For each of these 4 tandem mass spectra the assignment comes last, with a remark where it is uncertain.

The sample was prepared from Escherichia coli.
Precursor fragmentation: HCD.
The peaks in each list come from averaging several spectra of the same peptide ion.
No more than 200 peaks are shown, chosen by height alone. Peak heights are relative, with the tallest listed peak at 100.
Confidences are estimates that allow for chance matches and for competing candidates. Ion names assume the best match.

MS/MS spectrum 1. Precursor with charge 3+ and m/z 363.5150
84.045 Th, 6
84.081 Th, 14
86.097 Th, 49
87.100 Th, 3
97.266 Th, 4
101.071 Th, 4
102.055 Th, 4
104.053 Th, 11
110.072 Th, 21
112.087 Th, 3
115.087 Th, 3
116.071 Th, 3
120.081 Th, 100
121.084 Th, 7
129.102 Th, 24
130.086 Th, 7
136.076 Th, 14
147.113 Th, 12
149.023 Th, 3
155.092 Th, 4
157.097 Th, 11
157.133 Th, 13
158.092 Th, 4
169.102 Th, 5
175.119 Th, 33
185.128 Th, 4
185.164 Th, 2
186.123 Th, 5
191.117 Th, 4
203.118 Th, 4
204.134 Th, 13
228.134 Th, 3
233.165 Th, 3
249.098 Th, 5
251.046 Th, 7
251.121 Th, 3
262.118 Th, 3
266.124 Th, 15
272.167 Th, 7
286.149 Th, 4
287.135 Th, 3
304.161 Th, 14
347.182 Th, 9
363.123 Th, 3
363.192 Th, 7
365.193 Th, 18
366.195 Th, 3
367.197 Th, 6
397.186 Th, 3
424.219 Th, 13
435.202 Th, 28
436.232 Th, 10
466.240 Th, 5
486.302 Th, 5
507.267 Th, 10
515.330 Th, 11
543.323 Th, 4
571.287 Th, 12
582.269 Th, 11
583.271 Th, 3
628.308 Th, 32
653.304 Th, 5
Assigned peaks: 175.12 [y1]; 304.16 [y2]; 435.20 [y3]; 582.27 [y4]; 653.30 [y5]; 266.12 [b2]; 365.19 [b3]; 436.23 [b4]; 507.27 [b5]; 158.09 [y1-NH3]; 286.15 [y2-H2O]; 287.14 [y2-NH3]; 249.10 [b2-NH3]; 347.18 [b3-H2O]; 228.13 [internal-QV]; 84.05 [imm(E-H2O)]; 101.07 [imm(Q)]; 102.06 [imm(E)]; 104.05 [imm(M)]; 110.07 [imm(H)]; 112.09 [imm(R-NH3)]; 120.08 [imm(F)]; 121.08 [imm(F) isotope]; 366.20 [b3 isotope]; 583.27 [y4 isotope]
Best match: HQVAAFMER
Match probability: 99%
PTMs: none; Formula: C47H73N15O13S

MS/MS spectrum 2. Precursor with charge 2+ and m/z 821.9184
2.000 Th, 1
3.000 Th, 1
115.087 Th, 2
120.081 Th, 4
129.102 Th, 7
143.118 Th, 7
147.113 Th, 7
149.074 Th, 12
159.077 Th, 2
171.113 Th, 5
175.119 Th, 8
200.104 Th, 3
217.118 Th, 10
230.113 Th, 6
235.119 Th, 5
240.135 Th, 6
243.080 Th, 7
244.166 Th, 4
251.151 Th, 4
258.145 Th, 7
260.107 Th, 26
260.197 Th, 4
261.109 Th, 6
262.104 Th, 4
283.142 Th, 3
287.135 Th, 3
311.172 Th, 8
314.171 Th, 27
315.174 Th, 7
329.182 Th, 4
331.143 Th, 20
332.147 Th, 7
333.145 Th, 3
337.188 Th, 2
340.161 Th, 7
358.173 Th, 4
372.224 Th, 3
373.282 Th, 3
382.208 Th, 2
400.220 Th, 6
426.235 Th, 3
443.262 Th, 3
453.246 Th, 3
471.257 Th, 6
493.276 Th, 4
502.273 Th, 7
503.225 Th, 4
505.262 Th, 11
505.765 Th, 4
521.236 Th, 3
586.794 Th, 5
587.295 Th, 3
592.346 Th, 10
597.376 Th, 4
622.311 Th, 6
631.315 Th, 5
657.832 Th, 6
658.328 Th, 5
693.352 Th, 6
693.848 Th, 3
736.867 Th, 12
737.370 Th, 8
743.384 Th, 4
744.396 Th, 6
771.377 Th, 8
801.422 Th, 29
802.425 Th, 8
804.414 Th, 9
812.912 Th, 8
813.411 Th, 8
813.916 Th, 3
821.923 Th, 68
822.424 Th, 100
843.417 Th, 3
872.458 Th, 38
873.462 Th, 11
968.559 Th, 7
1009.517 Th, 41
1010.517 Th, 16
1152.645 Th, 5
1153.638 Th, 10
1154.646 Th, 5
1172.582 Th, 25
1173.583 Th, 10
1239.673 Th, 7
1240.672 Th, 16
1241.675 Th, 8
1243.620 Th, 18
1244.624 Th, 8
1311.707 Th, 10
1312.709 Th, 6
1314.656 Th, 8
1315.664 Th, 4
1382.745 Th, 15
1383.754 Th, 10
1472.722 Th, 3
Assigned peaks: 175.12 [y1]; 502.27 [y4]; 631.32 [y5]; 744.40 [y6]; 801.42 [y7]; 872.46 [y8]; 1009.52 [y9]; 505.26 [y9++]; 1172.58 [y10]; 586.79 [y10++]; 1243.62 [y11]; 622.31 [y11++]; 1314.66 [y12]; 657.83 [y12++]; 693.35 [y13++]; 1472.72 [y14]; 736.87 [y14++]; 171.11 [b2]; 258.15 [b3]; 329.18 [b4]; 400.22 [b5]; 471.26 [b6]; 771.38 [b8]; 240.14 [b3-H2O]; 311.17 [b4-H2O]; 382.21 [b5-H2O]; 453.25 [b6-H2O]; 143.12 [a2]; 372.22 [a5]; 443.26 [a6]; 743.38 [a8]; 812.91 [prec-H2O++]; 821.92 [prec++]; 159.08 [internal-SA]; 230.11 [internal-SAA]; 505.77 [y9++ isotope]; 587.30 [y10++ isotope]; 658.33 [y12++ isotope]; 693.85 [y13++ isotope]; 737.37 [y14++ isotope]; 802.43 [y7 isotope]; 813.41 [prec-H2O++ isotope]; 813.92 [prec-H2O++ 2nd isotope]; 822.42 [prec++ isotope]; 873.46 [y8 isotope]; 1010.52 [y9 isotope]; 1173.58 [y10 isotope]; 1244.62 [y11 isotope]; 1315.66 [y12 isotope]
Best match: GISAAAYHAGLENNVR
Match probability: 99%
PTMs: none; Formula: C70H111N23O23

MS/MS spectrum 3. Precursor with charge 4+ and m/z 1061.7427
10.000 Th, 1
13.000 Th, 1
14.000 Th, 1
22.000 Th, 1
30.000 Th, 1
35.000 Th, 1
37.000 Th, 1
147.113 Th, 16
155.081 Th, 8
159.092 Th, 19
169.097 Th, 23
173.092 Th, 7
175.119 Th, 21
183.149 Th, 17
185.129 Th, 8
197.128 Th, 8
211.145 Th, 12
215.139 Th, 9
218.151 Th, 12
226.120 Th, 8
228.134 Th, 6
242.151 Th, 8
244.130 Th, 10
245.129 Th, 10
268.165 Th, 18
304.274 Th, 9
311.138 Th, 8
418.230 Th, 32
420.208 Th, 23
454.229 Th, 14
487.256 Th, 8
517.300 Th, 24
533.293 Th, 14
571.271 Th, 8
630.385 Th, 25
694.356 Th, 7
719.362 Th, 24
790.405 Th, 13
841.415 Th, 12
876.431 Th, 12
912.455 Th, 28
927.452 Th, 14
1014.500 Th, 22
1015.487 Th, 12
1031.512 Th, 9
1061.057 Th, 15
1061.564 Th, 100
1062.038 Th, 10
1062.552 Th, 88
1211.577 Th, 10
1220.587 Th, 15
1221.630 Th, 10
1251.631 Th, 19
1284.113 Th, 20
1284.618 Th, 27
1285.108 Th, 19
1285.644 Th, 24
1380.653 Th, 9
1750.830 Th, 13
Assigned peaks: 147.11 [y1]; 420.21 [y4]; 533.29 [y5]; 719.36 [y6]; 790.41 [y7]; 927.45 [y8]; 1014.50 [y9]; 1285.64 [y12]; 1750.83 [y16]; 1284.11 [y24++]; 244.13 [b3]; 1031.51 [y19-NH3++]; 1211.58 [y22-NH3++]; 226.12 [b3-H2O]; 242.15 [internal-IGA]; 159.09 [imm(W)]; 1015.49 [y9 isotope]; 1284.62 [y24++ isotope]; 1285.11 [y24++ 2nd isotope]
Best match: GVSGTWYFGAN[Deamidated]M[Oxidation]EFIGATMQQTVHAEQSAISHAWLSGEK
Match probability: 75%
Runners-up: GVSGTWYFGAN[Deamidated]MEFIGATM[Oxidation]QQTVHAEQSAISHAWLSGEK (10%)

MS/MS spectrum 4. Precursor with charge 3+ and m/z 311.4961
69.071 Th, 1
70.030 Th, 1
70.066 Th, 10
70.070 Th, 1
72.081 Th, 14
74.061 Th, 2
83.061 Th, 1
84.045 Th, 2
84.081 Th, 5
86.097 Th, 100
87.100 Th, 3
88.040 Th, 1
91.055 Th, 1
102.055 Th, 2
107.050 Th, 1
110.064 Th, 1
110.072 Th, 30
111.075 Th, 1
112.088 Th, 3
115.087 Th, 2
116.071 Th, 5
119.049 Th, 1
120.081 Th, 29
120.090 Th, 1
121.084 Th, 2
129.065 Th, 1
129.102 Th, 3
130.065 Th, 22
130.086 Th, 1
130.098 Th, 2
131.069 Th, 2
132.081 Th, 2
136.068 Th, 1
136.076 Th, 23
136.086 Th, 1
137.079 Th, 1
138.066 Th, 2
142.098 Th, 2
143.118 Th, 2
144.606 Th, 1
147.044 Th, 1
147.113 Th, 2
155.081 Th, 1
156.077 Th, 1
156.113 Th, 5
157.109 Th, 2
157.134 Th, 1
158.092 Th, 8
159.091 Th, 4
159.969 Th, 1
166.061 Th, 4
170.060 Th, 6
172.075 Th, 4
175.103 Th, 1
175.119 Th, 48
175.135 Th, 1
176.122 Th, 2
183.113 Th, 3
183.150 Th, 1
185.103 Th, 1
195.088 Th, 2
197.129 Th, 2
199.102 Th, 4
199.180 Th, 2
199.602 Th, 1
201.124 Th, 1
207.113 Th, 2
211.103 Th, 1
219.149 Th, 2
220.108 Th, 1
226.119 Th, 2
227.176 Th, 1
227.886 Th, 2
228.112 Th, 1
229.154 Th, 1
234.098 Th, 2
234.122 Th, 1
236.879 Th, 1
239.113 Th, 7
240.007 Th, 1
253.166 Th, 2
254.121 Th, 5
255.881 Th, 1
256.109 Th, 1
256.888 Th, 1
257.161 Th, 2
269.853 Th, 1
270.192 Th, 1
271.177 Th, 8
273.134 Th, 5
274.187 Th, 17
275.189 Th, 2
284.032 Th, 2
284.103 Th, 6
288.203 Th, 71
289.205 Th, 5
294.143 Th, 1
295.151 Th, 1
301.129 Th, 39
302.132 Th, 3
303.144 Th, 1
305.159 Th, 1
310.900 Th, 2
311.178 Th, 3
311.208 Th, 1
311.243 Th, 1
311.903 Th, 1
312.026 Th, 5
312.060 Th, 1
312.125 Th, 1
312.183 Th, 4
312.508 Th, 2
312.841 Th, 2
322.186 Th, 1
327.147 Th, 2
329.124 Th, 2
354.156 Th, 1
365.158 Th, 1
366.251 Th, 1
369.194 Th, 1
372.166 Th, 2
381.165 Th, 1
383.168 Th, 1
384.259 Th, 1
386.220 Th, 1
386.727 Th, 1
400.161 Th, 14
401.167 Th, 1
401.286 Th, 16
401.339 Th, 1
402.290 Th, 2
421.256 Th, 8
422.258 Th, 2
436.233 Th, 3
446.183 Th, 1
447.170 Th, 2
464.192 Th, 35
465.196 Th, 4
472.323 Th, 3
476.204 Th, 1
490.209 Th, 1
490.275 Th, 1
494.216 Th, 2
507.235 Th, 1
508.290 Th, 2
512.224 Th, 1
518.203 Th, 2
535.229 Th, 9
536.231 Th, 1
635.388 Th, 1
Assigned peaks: 175.12 [y1]; 274.19 [y2]; 421.26 [y3]; 508.29 [y4]; 239.11 [b2]; 512.22 [b4]; 157.11 [y1-H2O]; 158.09 [y1-NH3]; 257.16 [y2-NH3]; 490.28 [y4-H2O]; 494.22 [b4-H2O]; 72.08 [imm(V)]; 74.06 [imm(T)]; 110.07 [imm(H)]; 112.09 [imm(R-NH3)]; 120.08 [imm(F)]; 159.09 [imm(W)]; 111.08 [imm(H) isotope]; 121.08 [imm(F) isotope]; 176.12 [y1 isotope]; 275.19 [y2 isotope]; 422.26 [y3 isotope]
Best match: HTWSFVR
Match probability: 99%
PTMs: none; Formula: C44H61N13O10